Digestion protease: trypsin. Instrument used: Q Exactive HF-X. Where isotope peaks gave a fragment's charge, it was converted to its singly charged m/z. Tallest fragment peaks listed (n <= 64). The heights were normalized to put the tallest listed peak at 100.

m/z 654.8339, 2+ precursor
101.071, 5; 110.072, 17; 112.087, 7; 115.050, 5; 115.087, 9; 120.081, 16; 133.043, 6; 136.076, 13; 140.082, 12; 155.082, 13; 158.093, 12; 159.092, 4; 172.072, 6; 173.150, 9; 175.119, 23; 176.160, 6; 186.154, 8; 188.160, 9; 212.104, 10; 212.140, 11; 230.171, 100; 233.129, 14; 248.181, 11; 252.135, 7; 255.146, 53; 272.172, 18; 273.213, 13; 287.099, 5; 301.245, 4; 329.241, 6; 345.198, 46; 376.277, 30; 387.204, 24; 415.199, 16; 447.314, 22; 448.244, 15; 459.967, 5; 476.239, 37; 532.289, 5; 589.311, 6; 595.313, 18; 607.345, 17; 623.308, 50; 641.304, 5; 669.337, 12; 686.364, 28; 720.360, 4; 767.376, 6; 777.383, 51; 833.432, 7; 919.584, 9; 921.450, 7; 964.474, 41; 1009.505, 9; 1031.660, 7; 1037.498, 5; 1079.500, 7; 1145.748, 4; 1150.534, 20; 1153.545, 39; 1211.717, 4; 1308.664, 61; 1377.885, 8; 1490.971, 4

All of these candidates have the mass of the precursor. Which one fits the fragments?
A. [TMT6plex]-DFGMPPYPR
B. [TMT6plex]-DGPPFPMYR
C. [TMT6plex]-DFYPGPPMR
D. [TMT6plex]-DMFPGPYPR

Candidate D.

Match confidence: 0.99
Fragment matches: R-NH3 immonium (112.087), F immonium (120.081), Y immonium (136.076), PG internal (155.082), y1-NH3 (158.093), y1 (175.119), intact tag (230.171), PGP internal (252.135), y2-NH3 (255.146), y2 (272.172), b1 (345.198), PGPY internal (415.199), a2 (448.244), b2 (476.239), y4 (532.289), y5 (589.311), a3 (595.313), b3 (623.308), y6-NH3 (669.337), y6 (686.364), b4 (720.360), b5 (777.383), y7 (833.432), y8 (964.474), a7 (1009.505), b7 (1037.498), parent (1308.664)